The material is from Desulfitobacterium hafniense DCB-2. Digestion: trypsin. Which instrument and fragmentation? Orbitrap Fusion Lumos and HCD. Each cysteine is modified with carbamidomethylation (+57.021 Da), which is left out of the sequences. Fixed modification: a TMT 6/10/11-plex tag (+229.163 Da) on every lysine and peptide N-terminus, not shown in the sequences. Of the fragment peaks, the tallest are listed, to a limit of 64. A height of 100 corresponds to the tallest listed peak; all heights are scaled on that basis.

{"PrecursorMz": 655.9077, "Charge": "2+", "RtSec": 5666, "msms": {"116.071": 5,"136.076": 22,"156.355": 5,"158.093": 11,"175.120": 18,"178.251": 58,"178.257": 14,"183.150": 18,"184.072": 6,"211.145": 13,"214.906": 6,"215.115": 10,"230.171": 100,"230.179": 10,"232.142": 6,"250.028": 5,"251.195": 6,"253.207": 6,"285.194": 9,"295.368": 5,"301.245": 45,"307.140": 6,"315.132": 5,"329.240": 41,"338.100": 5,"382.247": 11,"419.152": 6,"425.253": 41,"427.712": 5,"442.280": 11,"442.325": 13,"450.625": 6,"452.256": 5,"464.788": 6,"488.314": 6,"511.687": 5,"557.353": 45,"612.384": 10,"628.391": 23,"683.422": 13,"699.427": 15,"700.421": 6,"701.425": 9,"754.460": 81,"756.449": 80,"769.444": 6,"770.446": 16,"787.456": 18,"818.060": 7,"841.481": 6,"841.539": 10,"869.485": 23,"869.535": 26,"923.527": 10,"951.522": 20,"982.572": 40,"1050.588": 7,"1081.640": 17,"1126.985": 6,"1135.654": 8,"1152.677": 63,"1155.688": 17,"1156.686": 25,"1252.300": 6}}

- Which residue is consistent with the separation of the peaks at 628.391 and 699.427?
  For a gap of 71.036, the match is alanine (A), with residue mass 71.037.

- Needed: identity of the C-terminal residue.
  Arginine, i.e. R.

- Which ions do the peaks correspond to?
  y1+ (175.120), y2+ (232.142), y4+ (442.280), y6+ (612.384), y7+ (683.422), y8+ (754.460), y9+ (869.485), y10+ (982.572), b1+ (329.240), b2+ (442.325), b3+ (557.353), b4+ (628.391), b5+ (699.427), b6+ (756.449), b7+ (869.535), y1-NH3+ (158.093), y2-NH3+ (215.115), y4-NH3+ (425.253), a1+ (301.245), a7+ (841.539), int. LP-CO (183.150), int. LP (211.145), int. DAAG (315.132), cleaved tag (230.171)

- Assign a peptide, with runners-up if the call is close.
  VIDAAGLPLGR
How sure: 0.99

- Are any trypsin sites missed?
  None were missed.

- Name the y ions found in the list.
  y1, y2, y4, y6, y7, y8, y9 and y10.